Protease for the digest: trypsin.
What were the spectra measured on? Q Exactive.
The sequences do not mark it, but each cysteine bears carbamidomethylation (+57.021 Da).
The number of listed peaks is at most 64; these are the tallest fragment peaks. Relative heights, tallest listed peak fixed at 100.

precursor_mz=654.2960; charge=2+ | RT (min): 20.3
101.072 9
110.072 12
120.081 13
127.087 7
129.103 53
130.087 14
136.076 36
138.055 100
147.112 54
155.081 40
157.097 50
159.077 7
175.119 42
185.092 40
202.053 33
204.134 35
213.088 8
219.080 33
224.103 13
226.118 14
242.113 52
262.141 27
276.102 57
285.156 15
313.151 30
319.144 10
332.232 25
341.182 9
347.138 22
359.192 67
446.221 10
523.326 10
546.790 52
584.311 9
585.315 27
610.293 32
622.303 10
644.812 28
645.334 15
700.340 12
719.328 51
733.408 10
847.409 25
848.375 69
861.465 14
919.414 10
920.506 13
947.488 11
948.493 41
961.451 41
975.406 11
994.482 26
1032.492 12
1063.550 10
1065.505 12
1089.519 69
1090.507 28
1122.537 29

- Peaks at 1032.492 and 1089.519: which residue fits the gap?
  The residue matching the gap of 57.027 is glycine (G), residue mass 57.021.

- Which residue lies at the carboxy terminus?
  Arginine [R].

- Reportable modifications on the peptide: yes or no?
  Yes, this peptide carries oxidation on M2.

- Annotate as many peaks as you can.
  175.119 y1 +R, 719.328 y7, 848.375 y8 +E, 961.451 y9 +L, 1032.492 y10 +A, 1089.519 y11 +G, 219.080 b2 +AM[+15.9949], 276.102 b3 +G, 347.138 b4 +A, 155.081 b2-CH4SO, 319.144 a4, 622.303 prec-CH4SO++

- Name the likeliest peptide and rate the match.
  AM[+15.9949]GALEGDDASVR
Match probability: 99%
Probable co-eluting peptide: SPGAFFDHDKGK, charge 2, m/z 653.31; its peaks: 147.112 y1, 185.092 b2, 204.134 y2, 242.113 b3, 313.151 b4, 332.232 y3, 584.311 y5